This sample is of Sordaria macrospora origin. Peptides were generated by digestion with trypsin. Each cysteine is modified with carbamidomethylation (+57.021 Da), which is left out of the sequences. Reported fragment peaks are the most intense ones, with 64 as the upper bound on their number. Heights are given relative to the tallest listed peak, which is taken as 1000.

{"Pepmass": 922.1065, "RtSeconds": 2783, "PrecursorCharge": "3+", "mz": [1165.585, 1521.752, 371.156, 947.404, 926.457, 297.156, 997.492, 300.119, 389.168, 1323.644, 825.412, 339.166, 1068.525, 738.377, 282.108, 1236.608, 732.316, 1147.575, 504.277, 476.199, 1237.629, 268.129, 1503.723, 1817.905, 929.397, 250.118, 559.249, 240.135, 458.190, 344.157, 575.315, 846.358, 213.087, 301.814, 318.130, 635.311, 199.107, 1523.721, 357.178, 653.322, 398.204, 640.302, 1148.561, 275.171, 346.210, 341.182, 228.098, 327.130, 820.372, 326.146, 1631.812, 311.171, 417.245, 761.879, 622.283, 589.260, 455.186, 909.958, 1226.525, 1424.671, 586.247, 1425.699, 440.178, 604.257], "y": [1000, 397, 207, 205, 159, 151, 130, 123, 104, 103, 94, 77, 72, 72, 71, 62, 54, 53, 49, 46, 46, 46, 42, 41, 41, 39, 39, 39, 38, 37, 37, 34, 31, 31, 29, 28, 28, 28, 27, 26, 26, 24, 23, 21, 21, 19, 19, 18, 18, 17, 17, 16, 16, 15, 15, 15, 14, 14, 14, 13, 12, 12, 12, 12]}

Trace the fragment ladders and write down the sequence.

The 3+ precursor ion, m/z 922.1065, has neutral mass 2763.298 Da.

y series, read from the C-terminus, starting from water plus a proton (19.018):
y? 275.171: +256.153 = a gap that fits K + Q (order open)
y? 346.210: +71.039 = A
y? 417.245: +71.035 = A
y? 504.277: +87.032 = S
y? 575.315: +71.038 = A
y? 738.377: +163.062 = Y
y? 825.412: +87.035 = S
y? 926.457: +101.045 = T
y? 997.492: +71.035 = A
y? 1068.525: +71.033 = A
y? 1165.585: +97.060 = P
y? 1236.608: +71.023 = A
y? 1323.644: +87.036 = S
y? 1521.752: +198.108 = a gap that fits P + T (order open)
y? 1817.905: +296.153 = a gap (residues unknown)
From the final y ion to the full peptide (MH+): 946.40 = a gap (residues unknown)

b ions: N-terminus first, starting mass one proton (1.007):
b? 318.130: +317.123 = a gap that fits M + W (order open)
b? 389.168: +71.038 = A
b? 476.199: +87.031 = S
b? 604.257: +128.058 = Q
b? 732.316: +128.059 = Q
b? 846.358: +114.042 = N
b? 947.404: +101.046 = T

These singly charged ions give only part of the sequence: [317.123]ASQQNT[296.153][198.108]SAPAATSYASAA[256.153].

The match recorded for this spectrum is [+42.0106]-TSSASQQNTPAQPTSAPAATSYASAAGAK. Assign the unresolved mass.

- [+42.0106]-TSS: calculated 317.122, observed 317.123
- PAQ: calculated 296.148, observed 296.153
- PT: calculated 198.100, observed 198.108
- GAK: calculated 256.154, observed 256.153
Calculated mass 2763.295 Da; observed 2763.298 Da.

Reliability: high
Marked peaks: 199.107 is internal TP; 213.087 is b2-H2O; 240.135 is internal APA; 275.171 is y3; 297.156 is internal PAQ; 300.119 is b3-H2O; 311.171 is internal APAA; 318.130 is b3; 326.146 is internal SQQ-H2O; 341.182 is internal PAAT; 344.157 is internal SQQ; 346.210 is y4; 357.178 is internal PTSA; 371.156 is b4-H2O; 389.168 is b4; 398.204 is internal TPAQ; 417.245 is y5; 458.190 is b5-H2O; 476.199 is b5; 504.277 is y6; 575.315 is y7; 586.247 is b6-H2O; 604.257 is b6; 653.322 is y15-H2O^2+; 732.316 is b7; 738.377 is y8; 825.412 is y9; 846.358 is b8; 926.457 is y10; 929.397 is b9-H2O; 947.404 is b9; 997.492 is y11; 1068.525 is y12; 1147.575 is y13-H2O; 1148.561 is y13-NH3; 1165.585 is y13; 1226.525 is b12-NH3; 1236.608 is y14; 1323.644 is y15; 1521.752 is y17; 1631.812 is y18-H2O; 1817.905 is y20